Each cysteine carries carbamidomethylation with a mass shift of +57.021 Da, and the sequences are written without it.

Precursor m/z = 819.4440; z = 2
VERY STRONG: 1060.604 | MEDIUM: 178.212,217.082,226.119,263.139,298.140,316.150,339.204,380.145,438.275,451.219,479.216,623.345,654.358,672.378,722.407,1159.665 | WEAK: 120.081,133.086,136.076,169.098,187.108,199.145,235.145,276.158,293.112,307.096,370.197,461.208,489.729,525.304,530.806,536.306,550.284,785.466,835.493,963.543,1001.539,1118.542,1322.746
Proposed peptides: {"VSEYVPQIVSFIEK": "confident, 99%"}
Mods: none
Chemical formula: C77H120N16O23
Calculated monoisotopic mass: 1636.8712 Da
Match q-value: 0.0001
Organism: Trichoplusia ni
Neutral mass: 1636.873 Da
Annotation:
  120.081 immonium F
  136.076 immonium Y
  169.098 b2-H2O
  187.108 b2
  217.082 int(SE)
  226.119 int(PQ)
  235.145 int(YV-CO)
  263.139 int(YV)
  276.158 y2
  293.112 int(EY)
  298.140 b3-H2O
  316.150 b3
  339.204 int(PQI)
  380.145 int(SEY)
  451.219 a4
  461.208 b4-H2O
  479.216 b4
  525.304 int(PQIVS)
  530.806 y9(2+)
  536.306 y4
  623.345 y5
  722.407 y6
  835.493 y7
  963.543 y8
  1060.604 y9
  1159.665 y10
  1322.746 y11

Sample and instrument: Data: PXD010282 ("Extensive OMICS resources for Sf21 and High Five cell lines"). Species in the dataset: Spodoptera frugiperda and Trichoplusia ni. Sample conditions: strain: High Five; material: cells; extract: tryptic peptides, high pH reversed-phase prefractionated; method: MaxQuant Andromeda peak list, HCD FTMS. Enzyme used for proteolysis: trypsin. Note that fragments of known charge are reported as if singly charged.